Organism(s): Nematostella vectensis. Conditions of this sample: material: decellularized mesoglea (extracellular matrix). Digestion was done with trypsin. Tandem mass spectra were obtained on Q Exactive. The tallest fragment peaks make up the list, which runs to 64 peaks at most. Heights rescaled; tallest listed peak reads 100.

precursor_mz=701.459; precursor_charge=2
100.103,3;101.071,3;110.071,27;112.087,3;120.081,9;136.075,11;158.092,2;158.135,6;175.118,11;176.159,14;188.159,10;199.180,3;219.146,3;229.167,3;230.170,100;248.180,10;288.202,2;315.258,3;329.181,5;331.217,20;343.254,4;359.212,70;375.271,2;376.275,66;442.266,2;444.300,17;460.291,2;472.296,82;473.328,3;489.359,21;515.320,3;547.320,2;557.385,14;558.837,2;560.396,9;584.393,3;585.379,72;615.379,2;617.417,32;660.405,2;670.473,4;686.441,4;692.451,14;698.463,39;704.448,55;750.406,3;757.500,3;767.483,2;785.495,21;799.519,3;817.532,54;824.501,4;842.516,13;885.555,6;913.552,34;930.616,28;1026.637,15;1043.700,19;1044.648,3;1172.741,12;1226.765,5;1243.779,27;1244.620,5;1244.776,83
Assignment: (tmt)-ELILSGAIK(tmt)
Conf.: firm, 99%
Formula: C59[13C]8H118N12[15N]2O17
Monoisotopic mass: 1400.9008 Da
Bond coverage: 8 of 8
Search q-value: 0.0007
Protein match: Transportin-3 (NEMVEDRAFT_v1g174976, A7SW84)
Species: Nematostella vectensis
Precursor neutral mass: 1400.903 Da
Residues whose order the peaks leave open: none
Explained peaks: [(230.170, "tag ion"), (329.181, "int. LSGA"), (331.217, "a1"), (359.212, "b1"), (376.275, "y1"), (444.300, "a2"), (472.296, "b2"), (489.359, "y2"), (557.385, "a3"), (560.396, "y3"), (585.379, "b3"), (617.417, "y4"), (670.473, "a4"), (686.441, "y5-H2O"), (692.451, "prec-H2O++"), (698.463, "b4"), (704.448, "y5"), (757.500, "a5"), (767.483, "b5-H2O"), (785.495, "b5"), (799.519, "y6-H2O"), (817.532, "y6"), (824.501, "b6-H2O"), (842.516, "b6"), (885.555, "a7"), (913.552, "b7"), (930.616, "y7"), (1026.637, "b8"), (1043.700, "y8")]